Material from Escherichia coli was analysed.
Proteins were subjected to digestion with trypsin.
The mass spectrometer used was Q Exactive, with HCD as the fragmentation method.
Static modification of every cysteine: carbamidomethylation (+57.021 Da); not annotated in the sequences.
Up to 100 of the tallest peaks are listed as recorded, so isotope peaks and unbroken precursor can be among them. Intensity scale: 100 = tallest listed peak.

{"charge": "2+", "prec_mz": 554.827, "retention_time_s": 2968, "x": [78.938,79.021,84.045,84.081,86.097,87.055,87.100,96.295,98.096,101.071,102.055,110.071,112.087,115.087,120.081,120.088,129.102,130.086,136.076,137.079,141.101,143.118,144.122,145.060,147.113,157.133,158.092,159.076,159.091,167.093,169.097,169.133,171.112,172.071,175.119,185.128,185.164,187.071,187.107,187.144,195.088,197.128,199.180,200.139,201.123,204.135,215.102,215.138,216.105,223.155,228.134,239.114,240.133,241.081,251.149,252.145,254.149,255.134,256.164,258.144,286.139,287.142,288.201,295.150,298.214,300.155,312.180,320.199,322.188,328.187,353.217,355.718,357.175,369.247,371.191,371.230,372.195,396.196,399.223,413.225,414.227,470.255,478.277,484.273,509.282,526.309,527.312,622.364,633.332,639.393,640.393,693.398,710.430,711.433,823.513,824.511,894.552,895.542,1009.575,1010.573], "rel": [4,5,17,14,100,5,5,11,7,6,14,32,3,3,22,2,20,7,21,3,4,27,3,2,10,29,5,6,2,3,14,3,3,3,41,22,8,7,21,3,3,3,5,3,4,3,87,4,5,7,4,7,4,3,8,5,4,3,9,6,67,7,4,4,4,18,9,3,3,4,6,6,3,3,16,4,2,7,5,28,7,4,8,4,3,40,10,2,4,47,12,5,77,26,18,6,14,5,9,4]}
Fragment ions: 86.097 (immonium L/I), 87.100 (immonium L/I M+1), 110.071 (immonium H), 112.087 (immonium R-17), 157.133 (internal AL-28), 158.092 (y_1-17), 159.076 (internal DA-28), 175.119 (y_1), 185.128 (internal AL), 187.071 (internal DA), 187.107 (a_2), 187.144 (internal IT-28), 197.128 (internal IT-18), 215.102 (b_2), 215.138 (internal IT), 216.105 (b_2 M+1), 239.114 (internal TH), 256.164 (internal ALA), 258.144 (a_3), 286.139 (b_3), 287.142 (b_3 M+1), 295.150 (y_2-17), 298.214 (internal LAL), 300.155 (internal DAL), 312.180 (y_2), 320.199 (y_5^2+), 355.718 (y_6^2+), 369.247 (internal ALAL), 371.191 (internal DALA), 371.230 (a_4), 372.195 (internal DALA M+1), 396.196 (y_3-17), 399.223 (b_4), 413.225 (y_3), 414.227 (y_3 M+1), 470.255 (b_5), 509.282 (y_4-17), 526.309 (y_4), 527.312 (y_4 M+1), 622.364 (y_5-17), 639.393 (y_5), 640.393 (y_5 M+1), 693.398 (y_6-17), 710.430 (y_6), 711.433 (y_6 M+1), 823.513 (y_7), 824.511 (y_7 M+1), 894.552 (y_8), 1009.575 (y_9), 1010.573 (y_9 M+1)
Top candidate: VDALALITHR, probability 0.99
PTMs: none; Elemental formula: C49H85N15O14; Share of listed intensity explained: 72%; Backbone bonds with an ion: 9 of 9; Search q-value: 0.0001; Protein's organism: Escherichia coli; Measured neutral mass: 1107.639 Da